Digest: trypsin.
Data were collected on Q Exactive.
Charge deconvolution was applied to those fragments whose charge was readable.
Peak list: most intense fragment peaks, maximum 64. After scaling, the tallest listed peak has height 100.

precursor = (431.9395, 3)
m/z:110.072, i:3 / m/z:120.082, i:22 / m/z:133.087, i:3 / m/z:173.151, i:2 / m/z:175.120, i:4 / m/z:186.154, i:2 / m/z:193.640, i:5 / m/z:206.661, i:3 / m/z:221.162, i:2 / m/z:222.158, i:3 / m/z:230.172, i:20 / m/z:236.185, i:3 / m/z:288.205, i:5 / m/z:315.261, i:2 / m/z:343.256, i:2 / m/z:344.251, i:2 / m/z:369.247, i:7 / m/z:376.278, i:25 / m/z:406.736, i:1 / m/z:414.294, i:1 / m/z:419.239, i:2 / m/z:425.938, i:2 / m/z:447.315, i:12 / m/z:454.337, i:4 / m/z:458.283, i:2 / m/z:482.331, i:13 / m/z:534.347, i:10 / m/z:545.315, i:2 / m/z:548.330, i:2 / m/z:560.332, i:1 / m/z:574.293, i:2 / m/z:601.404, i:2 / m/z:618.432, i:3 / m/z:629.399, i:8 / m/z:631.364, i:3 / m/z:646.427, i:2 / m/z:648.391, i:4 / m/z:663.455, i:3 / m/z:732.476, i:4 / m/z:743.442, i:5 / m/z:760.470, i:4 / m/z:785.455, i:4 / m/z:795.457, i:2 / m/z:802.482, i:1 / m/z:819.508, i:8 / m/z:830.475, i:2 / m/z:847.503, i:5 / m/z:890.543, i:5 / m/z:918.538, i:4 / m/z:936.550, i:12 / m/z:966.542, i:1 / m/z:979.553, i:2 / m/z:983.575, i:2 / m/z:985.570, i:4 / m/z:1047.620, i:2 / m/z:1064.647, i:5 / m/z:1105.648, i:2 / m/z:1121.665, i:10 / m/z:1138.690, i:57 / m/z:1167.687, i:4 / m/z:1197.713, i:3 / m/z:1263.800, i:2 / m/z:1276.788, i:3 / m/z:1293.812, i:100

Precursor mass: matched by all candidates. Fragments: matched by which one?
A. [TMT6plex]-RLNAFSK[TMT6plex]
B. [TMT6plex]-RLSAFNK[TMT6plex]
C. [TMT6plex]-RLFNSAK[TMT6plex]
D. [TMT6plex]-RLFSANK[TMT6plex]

Option C.

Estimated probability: 99%
Peak assignments: y1 (376.278) | y2 (447.315) | y3 (534.347) | y4 (648.391) | y5 (795.457) | b1 2+ (193.640) | b3 (646.427) | b4 (760.470) | b5 (847.503) | b6 (918.538) | y4-NH3 (631.364) | b2-NH3 (482.331) | b3-NH3 (629.399) | b4-NH3 (743.442) | b5-NH3 (830.475) | a3 (618.432) | a4 (732.476) | a5 (819.508) | a6 (890.543) | prec-H2O 3+ (425.938) | prec (1293.812) | immonium F (120.082) | tag ion (230.172)